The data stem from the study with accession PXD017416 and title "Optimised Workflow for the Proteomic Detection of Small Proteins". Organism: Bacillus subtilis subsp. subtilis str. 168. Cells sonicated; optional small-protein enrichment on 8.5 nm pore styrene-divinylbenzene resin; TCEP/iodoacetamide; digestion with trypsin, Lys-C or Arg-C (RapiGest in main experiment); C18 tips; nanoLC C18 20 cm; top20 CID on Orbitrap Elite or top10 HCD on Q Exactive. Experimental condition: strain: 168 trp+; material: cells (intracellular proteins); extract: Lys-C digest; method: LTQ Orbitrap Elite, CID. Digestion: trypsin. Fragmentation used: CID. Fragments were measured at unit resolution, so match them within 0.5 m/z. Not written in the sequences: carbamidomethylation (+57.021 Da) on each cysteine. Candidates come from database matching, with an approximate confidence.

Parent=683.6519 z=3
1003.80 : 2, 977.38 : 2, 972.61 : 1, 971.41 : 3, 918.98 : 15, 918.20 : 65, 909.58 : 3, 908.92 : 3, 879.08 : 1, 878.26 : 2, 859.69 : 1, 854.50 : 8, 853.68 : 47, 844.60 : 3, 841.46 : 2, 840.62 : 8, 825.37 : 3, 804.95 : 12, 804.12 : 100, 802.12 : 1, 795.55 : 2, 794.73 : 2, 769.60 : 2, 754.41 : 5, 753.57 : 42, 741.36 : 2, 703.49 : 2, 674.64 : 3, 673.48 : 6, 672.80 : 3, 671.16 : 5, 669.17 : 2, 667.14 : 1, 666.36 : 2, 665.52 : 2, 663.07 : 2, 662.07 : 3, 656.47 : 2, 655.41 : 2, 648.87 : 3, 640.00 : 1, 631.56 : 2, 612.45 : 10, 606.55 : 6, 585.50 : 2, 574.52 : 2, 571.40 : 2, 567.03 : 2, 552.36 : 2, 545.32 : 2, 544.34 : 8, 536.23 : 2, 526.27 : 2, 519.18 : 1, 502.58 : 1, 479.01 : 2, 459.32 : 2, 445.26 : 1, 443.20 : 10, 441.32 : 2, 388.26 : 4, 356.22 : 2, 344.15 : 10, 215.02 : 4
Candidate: DVEVTFPEEYHAEDLAGK
ID confidence: very high, 99%
Mods: none
Molecular formula: C91H133N21O33
Calculated monoisotopic mass: 2047.9375 Da
Intensity explained: 68%
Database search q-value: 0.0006
Neutral mass: 2047.934 Da
Stretches of unproven order: D1-V2, F6-E8, E9-H11, A12-D14, L15-K18
Annotation:
y4	388.26
y7	703.49
y10^2	567.03
y13^2	753.57
y14^2	804.12
y15^2	853.68
y16^2	918.20
y16^3	612.45
b2	215.02
b3	344.15
b4	443.20
b5	544.34
y16-18^2	908.92
b5 M+1	545.32